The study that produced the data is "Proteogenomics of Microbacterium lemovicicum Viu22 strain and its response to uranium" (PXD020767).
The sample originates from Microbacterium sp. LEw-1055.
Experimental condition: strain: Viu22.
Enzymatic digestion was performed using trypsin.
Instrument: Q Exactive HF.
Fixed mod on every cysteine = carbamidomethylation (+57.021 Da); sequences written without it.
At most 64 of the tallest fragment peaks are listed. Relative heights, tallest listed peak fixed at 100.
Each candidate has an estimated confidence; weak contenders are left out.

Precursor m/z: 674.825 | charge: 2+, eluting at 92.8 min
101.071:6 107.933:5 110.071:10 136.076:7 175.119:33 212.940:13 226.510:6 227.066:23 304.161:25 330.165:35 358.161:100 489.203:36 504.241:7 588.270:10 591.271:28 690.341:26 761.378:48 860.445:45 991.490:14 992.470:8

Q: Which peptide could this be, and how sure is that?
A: {"(ac)-SDLMVAVSAEER": "99%"}

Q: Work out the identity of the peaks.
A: 175.12: y1; 227.07: b2-H2O; 304.16: y2; 330.17: a3; 358.16: b3; 489.20: b4; 504.24: y4; 588.27: b5; 591.27: y5; 690.34: y6; 761.38: y7; 860.45: y8; 991.49: y9

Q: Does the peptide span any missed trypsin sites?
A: No site was missed.

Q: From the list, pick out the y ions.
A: y1, y2, y4, y5, y6, y7, y8 and y9.

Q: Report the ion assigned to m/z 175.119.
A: Assignment for m/z 175.119: y1, i.e. the last residue (R), charge 1+.